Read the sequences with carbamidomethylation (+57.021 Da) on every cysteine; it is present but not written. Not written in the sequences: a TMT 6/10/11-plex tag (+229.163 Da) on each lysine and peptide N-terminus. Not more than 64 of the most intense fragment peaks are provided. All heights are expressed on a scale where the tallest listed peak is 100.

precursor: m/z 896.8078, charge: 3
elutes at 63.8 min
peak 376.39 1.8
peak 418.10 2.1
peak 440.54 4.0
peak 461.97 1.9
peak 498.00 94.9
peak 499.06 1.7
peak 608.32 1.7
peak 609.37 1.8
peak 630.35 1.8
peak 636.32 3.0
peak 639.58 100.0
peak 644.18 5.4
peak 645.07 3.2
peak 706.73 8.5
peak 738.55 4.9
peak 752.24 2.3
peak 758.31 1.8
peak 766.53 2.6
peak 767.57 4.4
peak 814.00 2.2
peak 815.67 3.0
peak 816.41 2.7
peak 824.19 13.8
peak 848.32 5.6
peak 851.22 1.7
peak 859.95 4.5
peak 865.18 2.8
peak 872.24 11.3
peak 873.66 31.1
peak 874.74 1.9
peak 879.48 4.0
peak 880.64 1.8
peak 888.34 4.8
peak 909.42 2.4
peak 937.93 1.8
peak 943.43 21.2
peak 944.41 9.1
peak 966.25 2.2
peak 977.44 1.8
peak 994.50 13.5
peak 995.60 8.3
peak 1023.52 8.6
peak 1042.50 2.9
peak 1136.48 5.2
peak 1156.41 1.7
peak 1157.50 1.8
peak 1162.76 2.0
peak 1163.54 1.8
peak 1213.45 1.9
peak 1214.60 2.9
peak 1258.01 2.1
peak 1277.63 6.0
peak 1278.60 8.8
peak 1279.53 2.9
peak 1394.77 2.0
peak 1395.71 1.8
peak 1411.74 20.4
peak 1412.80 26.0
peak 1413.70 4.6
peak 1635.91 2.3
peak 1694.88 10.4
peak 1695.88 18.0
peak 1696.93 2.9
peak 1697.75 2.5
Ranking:
  ARPVILDPADPTGNVAGGNPEGWR (confidence 99%)
Modified residues: only the fixed ones; Monoisotopic mass: 2687.3983 Da; Mass error: +1.2 ppm; Intensity explained: 71%; Cleavages seen: 11 of 23; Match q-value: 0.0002; Order not shown by the fragments: A1-I5, P8-D10, P11-T12, G13-N14, P20-E21, G22-R24
Fragment annotation: {"418.10": "y3", "498.00": "b7++", "636.32": "b4-NH3", "639.58": "b10++", "644.18": "y5", "706.73": "y14++", "758.31": "y6", "766.53": "b5", "824.19": "b14++", "872.24": "y8", "873.66": "b15++", "879.48": "b6", "880.64": "b6 isotope", "943.43": "y9", "944.41": "y9 isotope", "966.25": "b18++", "994.50": "b7", "995.60": "b7 isotope", "1023.52": "b19++", "1042.50": "y10", "1213.45": "y12", "1277.63": "b10", "1411.74": "y14", "1694.88": "y17"}

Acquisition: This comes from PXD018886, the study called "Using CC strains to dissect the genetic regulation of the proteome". The sample analysed here came from Mus musculus. Liver proteomes from male and female mice of 58 Collaborative Cross inbred strains were profiled to study genetic and sex regulation of protein abundance and map protein QTLs. Samples were multiplexed in twelve TMT11plex sets with a pooled reference channel, each fractionated before LC-MS/MS. Sample conditions: material: liver; strain: Collaborative Cross inbred strains (mixed); mixed: 10 Collaborative Cross mice of both sexes plus pooled reference channel. The digest was prepared with trypsin. Recorded with CID fragmentation (instrument: Orbitrap Fusion Lumos). Fragment tolerance: 0.5 m/z.